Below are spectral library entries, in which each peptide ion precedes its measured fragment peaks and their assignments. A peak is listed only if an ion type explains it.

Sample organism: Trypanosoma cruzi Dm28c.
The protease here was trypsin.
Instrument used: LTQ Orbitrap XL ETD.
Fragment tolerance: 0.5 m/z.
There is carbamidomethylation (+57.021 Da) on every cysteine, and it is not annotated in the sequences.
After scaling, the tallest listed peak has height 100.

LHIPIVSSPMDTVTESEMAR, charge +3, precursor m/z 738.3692
364.25 9 b(3)
377.25 8 y(3)
506.30 8 y(4)
593.30 25 y(5)
594.21 6 y(5) isotope
637.49 19 b(12)-H2O^2
646.56 20 b(12)^2
673.49 20 b(6)
674.53 11 b(6) isotope
684.07 25 y(12)^2
687.02 43 b(13)-H2O^2
695.96 29 b(13)^2
823.35 100 y(7)
824.34 40 y(7) isotope
847.46 11 b(8)
854.65 8 b(16)^2
919.05 6 b(17)^2
922.48 10 y(8)
923.45 7 y(8) isotope
925.57 5 y(17)^2
Confidence: very strong

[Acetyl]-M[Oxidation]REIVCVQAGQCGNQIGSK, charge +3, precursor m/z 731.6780
291.14 23 y(3)
404.26 21 y(4)
424.38 12 b(6)^2
473.91 18 b(7)^2
532.30 10 y(5)
560.52 23 y(11)^2
573.46 58 b(9)^2
588.28 28 b(4)
589.34 10 b(4) isotope
602.14 22 b(10)^2
624.49 15 y(12)^2
646.38 12 y(6)
685.34 9 y(7)-H2O
687.36 73 b(5)
688.43 31 b(5) isotope
703.38 55 y(7)
704.43 26 y(7) isotope
746.08 22 b(12)^2
803.69 13 y(15)^2
847.45 30 b(6)
848.43 13 b(6) isotope
863.44 52 y(8)
864.39 23 y(8) isotope
895.60 54 b(15)^2
946.46 28 b(7)
947.49 17 b(7) isotope
952.21 100 b(16)^2
980.74 22 b(17)^2
991.51 8 y(9)
1048.51 28 y(10)
1049.44 17 y(10) isotope
1074.47 24 b(8)
1075.46 15 b(8) isotope
1119.51 19 y(11)
1120.50 11 y(11) isotope
1145.48 15 b(9)
1146.52 13 b(9) isotope
Confidence: very strong